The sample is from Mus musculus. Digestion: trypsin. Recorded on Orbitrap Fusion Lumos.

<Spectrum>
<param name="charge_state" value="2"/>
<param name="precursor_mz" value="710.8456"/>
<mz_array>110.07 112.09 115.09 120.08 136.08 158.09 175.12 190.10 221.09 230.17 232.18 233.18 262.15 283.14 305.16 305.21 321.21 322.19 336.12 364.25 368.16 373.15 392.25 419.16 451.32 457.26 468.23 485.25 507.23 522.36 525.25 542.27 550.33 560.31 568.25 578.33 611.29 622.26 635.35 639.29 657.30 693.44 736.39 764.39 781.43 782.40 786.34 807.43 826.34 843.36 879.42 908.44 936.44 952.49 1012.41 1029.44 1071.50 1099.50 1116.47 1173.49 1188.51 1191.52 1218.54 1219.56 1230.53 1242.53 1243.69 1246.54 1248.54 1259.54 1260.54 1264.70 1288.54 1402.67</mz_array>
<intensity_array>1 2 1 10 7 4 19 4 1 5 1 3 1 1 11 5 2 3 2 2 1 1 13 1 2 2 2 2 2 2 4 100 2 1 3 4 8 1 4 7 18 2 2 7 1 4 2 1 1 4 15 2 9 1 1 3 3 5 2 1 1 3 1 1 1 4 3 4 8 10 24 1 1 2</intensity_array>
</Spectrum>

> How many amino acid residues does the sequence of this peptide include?
Peptide length = 9 residues.

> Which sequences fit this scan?
[+304.2071]-SWGEN[+0.9840]GYFR
Chance of being right: 99%

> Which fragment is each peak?
| m/z | ion |
|---|---|
| 112.09 | immonium R-NH3 |
| 120.08 | immonium F |
| 136.08 | immonium Y |
| 158.09 | y1-NH3+ |
| 175.12 | y1+ |
| 221.09 | internal GY |
| 305.16 | y2-NH3+ |
| 305.21 | tag ion |
| 322.19 | y2+ |
| 336.12 | internal N[+0.9840]GY |
| 364.25 | a1+ |
| 368.16 | internal GYF |
| 373.15 | internal WGE |
| 392.25 | b1+ |
| 468.23 | y3-NH3+ |
| 485.25 | y3+ |
| 525.25 | y4-NH3+ |
| 542.27 | y4+ |
| 550.33 | a2+ |
| 560.31 | b2-H2O+ |
| 578.33 | b2+ |
| 635.35 | b3+ |
| 657.30 | y5+ |
| 736.39 | a4+ |
| 764.39 | b4+ |
| 786.34 | y6+ |
| 826.34 | y7-NH3+ |
| 843.36 | y7+ |
| 879.42 | b5+ |
| 908.44 | a6+ |
| 936.44 | b6+ |
| 1012.41 | y8-NH3+ |
| 1029.44 | y8+ |
| 1071.50 | a7+ |
| 1099.50 | b7+ |

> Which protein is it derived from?
Tubulointerstitial nephritis antigen-like (Tinag, Q9WUR0), residues 440 to 448.

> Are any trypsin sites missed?
Zero missed sites.

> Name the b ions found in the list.
b1, b2, b3, b4, b5, b6 and b7.

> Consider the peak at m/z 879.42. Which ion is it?
Ion: b5+. m/z: 879.42. Corresponds to the first 5 residues (SWGEN), charge 1+.